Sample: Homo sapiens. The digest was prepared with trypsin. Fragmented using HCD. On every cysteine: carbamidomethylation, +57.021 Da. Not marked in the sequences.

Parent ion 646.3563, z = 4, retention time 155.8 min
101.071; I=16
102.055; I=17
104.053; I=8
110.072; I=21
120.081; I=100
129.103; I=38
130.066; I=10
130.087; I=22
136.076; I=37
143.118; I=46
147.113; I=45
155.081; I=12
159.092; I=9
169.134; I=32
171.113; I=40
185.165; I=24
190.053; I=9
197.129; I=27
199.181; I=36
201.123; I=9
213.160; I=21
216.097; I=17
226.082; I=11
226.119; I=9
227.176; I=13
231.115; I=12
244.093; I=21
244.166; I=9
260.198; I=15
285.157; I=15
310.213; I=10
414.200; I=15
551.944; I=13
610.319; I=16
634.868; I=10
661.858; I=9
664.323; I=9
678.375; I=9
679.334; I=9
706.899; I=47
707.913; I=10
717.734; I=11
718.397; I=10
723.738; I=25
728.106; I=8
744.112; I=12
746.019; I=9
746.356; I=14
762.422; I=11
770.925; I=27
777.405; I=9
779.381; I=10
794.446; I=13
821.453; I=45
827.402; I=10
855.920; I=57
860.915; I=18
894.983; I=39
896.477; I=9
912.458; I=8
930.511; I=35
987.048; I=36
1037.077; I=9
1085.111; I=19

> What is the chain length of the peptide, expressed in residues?
It contains 24 residues.

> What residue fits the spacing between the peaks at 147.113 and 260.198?
The match is leucine or isoleucine (L/I): gap 113.085, residue mass 113.084.

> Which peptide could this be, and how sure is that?
* VANEPVLAFTQGSPERDALQKALK, probability 0.99

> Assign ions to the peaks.
F immonium 120.081, y13^2 706.899, a2 143.118, y1 147.113, y15^2 821.453, b2 171.113, y16^2 894.983, y1-18 129.103, y18^2 987.048, y17^2 930.511, internal PV-28 169.134, y14^2 770.925, internal PV 197.129, y20^3 723.738, internal VL-28 185.165, y1-17 130.087, internal VL 213.160, internal NE 244.093, y20^2 1085.111, E immonium 102.055, internal NE-28 216.097, Q immonium 101.071, b6 610.319, b4 414.200, b3 285.157, y2 260.198, b8 794.446, internal NE-18 226.082, y14-17^2 762.422, internal PVL 310.213, y11^2 634.868, b8-17 777.405, y12^2 678.375

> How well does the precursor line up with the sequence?
Theoretical m/z = 646.3539, thus error = +3.7 ppm.

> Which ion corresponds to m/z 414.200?
Ion: b4. m/z: 414.200. Corresponds to the first 4 residues (VANE), charge 1+.

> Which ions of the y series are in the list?
y1, y2, y11, y12, y13, y14, y15, y16, y17, y18 and y20.